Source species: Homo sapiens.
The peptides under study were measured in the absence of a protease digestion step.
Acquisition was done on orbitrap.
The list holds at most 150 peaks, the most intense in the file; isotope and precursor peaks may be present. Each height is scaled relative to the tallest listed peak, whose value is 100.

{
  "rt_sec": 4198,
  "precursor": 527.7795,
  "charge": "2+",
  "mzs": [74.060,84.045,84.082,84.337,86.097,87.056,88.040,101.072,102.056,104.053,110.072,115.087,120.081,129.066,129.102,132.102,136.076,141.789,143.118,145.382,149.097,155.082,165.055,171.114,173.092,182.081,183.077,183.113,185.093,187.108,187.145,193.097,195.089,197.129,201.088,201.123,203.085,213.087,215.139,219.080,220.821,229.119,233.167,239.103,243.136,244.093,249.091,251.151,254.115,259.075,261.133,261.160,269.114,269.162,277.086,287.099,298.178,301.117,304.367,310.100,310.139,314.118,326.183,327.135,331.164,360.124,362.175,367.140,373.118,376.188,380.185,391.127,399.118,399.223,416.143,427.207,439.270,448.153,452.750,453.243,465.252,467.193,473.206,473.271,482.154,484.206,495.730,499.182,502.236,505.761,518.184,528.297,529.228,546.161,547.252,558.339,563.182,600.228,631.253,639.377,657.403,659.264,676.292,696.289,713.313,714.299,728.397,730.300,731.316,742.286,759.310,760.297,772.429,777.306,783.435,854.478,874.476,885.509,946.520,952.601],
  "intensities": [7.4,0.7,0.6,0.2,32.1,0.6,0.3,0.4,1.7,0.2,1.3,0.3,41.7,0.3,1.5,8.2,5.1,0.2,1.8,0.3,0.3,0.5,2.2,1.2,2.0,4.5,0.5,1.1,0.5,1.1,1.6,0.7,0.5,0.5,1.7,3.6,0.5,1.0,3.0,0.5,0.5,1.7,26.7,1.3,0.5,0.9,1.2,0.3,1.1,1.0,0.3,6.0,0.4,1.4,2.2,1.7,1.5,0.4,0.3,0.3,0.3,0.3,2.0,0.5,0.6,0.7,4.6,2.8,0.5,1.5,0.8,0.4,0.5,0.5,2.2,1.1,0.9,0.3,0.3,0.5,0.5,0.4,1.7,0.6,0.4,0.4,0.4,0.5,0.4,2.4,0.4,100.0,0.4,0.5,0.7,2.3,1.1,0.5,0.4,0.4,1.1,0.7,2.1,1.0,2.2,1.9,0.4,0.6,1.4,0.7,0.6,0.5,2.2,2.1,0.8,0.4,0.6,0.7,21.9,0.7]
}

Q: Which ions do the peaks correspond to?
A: 132.102 -> y1 +L | 269.162 -> y2 +H | 326.183 -> y3 +G | 439.270 -> y4 +I | 639.377 -> y6 +SL | 783.435 -> y8 +GS | 854.478 -> y9 +A | 201.088 -> b2 +EA | 251.151 -> y2-18 | 183.077 -> b2-18 | 254.115 -> b3-18 | 102.056 -> a1 | 173.092 -> a2 | 84.045 -> imm(E-18) | 86.097 -> imm(L/I) | 110.072 -> imm(H)

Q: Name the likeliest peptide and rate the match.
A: EAAGSSLIGHL - 99%

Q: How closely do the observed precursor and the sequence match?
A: We calculate m/z 527.7800, so the error is -1.0 ppm.